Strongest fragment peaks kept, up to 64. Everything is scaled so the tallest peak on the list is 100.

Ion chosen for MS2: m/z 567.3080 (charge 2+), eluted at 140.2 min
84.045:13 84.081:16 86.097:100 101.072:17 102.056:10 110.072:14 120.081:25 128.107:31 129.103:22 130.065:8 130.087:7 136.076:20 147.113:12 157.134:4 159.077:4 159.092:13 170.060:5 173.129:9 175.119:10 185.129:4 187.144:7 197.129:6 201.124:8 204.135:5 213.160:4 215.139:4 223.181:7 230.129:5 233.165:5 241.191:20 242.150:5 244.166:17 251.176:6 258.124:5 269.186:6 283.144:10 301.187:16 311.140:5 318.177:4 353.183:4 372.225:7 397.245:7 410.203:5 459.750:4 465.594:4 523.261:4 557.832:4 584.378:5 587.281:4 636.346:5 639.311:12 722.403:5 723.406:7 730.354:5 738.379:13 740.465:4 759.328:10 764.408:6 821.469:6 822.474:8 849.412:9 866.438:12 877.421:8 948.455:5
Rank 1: QLQGALNAYR - very strong, 99%
Formula: C49H80N16O15; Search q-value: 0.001; From protein: Karst, isoform E (kst, A8JNJ6); Position in protein: 2495-2504; Organism: Drosophila melanogaster; Precursor neutral mass: 1132.601 Da
Fragment matches: 84.05: imm Q-NH3; 86.10: imm L/I; 101.07: a1+; 136.08: imm Y; 175.12: y1+; 242.15: b2+; 353.18: b3-NH3+; 410.20: b4-NH3+; 523.26: y4+; 636.35: y5+; 764.41: y7+

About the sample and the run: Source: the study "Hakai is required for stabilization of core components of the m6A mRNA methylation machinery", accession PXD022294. The sample material stems from Drosophila melanogaster. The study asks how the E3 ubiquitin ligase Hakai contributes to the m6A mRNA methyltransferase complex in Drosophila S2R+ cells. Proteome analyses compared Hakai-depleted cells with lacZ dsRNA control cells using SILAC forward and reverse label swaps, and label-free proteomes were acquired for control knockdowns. The sample: strain: S2R+; material: cells; genotype: control knockdown (lacZ dsRNA). enzyme=trypsin. Fragmentation by HCD; spectra measured on Q Exactive Plus.